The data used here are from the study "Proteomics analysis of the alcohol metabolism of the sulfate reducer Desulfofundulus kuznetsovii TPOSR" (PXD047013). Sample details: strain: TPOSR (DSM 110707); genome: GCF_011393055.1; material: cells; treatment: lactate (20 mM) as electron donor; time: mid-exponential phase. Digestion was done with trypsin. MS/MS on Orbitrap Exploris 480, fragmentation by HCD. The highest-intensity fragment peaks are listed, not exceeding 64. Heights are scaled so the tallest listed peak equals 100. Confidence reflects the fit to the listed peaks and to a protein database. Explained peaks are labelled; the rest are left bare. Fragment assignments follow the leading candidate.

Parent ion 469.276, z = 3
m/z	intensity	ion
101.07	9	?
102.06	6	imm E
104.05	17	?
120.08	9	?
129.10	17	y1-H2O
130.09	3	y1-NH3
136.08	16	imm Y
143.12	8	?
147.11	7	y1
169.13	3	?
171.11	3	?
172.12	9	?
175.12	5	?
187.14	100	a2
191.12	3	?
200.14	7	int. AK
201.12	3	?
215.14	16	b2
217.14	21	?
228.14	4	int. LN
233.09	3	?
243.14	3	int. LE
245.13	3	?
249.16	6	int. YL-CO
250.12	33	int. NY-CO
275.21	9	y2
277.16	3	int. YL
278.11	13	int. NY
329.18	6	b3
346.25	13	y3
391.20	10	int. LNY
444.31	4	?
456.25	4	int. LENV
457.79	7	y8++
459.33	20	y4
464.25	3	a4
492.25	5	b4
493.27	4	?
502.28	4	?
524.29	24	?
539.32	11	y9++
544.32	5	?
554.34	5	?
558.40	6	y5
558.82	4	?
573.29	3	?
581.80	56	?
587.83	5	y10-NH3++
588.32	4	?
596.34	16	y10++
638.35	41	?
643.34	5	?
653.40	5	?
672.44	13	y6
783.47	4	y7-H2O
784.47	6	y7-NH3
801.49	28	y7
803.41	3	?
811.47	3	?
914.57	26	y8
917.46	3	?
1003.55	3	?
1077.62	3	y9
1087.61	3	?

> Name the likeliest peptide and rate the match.
#1 TLNYLENVLAKK - 0.99

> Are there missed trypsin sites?
Yes: after K11 (1 in all).